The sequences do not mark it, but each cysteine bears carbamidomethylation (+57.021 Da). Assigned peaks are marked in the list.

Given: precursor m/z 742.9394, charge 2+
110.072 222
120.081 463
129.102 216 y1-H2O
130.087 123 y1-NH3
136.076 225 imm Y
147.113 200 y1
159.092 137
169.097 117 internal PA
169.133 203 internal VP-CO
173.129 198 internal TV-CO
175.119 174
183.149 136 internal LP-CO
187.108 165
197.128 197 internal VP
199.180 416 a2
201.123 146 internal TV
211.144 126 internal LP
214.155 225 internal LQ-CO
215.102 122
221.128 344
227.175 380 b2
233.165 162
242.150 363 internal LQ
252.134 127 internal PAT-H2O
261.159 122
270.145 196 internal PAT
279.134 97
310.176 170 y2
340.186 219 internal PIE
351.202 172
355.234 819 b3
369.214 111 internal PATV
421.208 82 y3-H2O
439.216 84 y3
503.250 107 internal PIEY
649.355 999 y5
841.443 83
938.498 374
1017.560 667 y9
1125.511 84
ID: ILQLPATVPIEYK
Confidence: 0.99
PTMs: none | Monoisotopic mass: 1483.8650 Da | Precursor error: -0.5 ppm | Matched intensity: 72% | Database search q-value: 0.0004 | Source protein: eIF-4F 25 kDa subunit (LOC118269524, A0A2H1VPE5) | Position in protein: 209-221

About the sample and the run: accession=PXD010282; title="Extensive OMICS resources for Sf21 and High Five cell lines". Organisms in this study: Spodoptera frugiperda and Trichoplusia ni. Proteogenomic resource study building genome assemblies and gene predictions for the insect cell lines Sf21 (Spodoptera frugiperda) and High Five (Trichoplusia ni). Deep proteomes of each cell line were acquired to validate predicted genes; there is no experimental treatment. Experimental condition: strain: Sf21; material: cells; extract: tryptic peptides, high pH reversed-phase prefractionated; method: MaxQuant Andromeda peak list, HCD FTMS. Digestion of the proteins employed trypsin. Fragments with a clear isotope pattern were recalculated as singly charged ions.